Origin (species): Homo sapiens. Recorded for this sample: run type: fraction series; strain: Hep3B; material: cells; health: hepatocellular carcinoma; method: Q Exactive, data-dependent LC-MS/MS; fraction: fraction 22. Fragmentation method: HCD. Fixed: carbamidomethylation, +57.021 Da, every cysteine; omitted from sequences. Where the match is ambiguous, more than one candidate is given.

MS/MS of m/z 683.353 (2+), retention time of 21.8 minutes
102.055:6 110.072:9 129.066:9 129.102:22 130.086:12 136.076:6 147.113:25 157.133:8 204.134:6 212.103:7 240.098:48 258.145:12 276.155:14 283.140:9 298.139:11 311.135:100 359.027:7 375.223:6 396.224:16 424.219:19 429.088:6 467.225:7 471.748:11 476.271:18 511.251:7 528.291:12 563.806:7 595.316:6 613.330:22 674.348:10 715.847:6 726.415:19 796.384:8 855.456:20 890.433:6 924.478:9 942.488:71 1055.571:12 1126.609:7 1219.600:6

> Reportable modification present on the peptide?
Yes, list cyclisation to pyroglutamate on the N-terminus.

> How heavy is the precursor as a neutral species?
The expression (m/z − 1.00728) × 2 evaluates to 1364.691 Da.

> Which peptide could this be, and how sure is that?
(pyro)-QQALSELHTVEK - confident

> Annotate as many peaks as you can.
- 147.113: y1
- 276.155: y2
- 375.223: y3
- 476.271: y4
- 613.330: y5
- 726.415: y6
- 855.456: y7
- 942.488: y8
- 471.748: y8²⁺
- 1055.571: y9
- 528.291: y9²⁺
- 1126.609: y10
- 563.806: y10²⁺
- 240.098: b2
- 311.135: b3
- 424.219: b4
- 511.251: b5
- 890.433: b8
- 1219.600: b11
- 129.102: y1-H2O
- 130.086: y1-NH3
- 258.145: y2-H2O
- 595.316: y5-H2O
- 924.478: y8-H2O
- 212.103: a2
- 283.140: a3
- 396.224: a4
- 674.348: precursor-H2O²⁺
- 467.225: internal SELH
- 102.055: imm E
- 110.072: imm H

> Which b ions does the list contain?
b2, b3, b4, b5, b8 and b11.